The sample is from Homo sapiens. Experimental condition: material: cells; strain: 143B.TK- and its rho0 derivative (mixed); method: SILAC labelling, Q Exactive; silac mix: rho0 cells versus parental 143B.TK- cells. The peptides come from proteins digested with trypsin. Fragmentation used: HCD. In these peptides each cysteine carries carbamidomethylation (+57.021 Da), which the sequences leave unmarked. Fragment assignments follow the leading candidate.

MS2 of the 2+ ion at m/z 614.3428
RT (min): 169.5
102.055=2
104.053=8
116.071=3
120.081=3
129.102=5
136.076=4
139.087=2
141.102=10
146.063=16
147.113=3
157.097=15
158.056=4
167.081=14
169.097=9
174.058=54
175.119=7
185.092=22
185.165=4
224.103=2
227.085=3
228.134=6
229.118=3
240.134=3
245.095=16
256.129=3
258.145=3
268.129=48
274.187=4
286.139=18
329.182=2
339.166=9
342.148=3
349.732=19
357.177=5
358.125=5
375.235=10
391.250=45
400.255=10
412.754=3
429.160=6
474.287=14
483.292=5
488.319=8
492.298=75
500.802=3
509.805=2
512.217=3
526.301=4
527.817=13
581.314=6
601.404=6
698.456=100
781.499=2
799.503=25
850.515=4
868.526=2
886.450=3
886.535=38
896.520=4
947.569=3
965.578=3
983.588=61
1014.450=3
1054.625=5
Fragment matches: 175.119 y1, 274.187 y2, 375.235 y3, 488.319 y4, 601.404 y5, 698.456 y6, 349.732 y6²⁺, 799.503 y7, 400.255 y7²⁺, 886.535 y8, 983.588 y9, 492.298 y9²⁺, 1054.625 y10, 527.817 y10²⁺, 174.058 b1, 245.095 b2, 342.148 b3, 781.499 y7-H2O, 391.250 y7-H2O²⁺, 868.526 y8-H2O, 965.578 y9-H2O, 483.292 y9-H2O²⁺, 227.085 b2-H2O, 512.217 b5-H2O, 146.063 a1, 141.102 int AP-CO, 157.097 int PS-CO, 167.081 int PS-H2O, 169.097 int AP, 185.092 int PS, 256.129 int APS, 268.129 int PST-H2O, 286.139 int PST, 357.177 int APST, 104.053 imm M
Leading candidate: [+42.0106]-MAPSTPLLTVR
How sure: 99%
Competing matches: none
Modified residues: acetylation on the N-terminus
Share of listed intensity explained: 85%
Bond coverage: 10 of 10
Source protein: Eukaryotic translation initiation factor 2A (EIF2A, Q9BY44)
Position in protein: 1-11
Residues the ladder does not order: none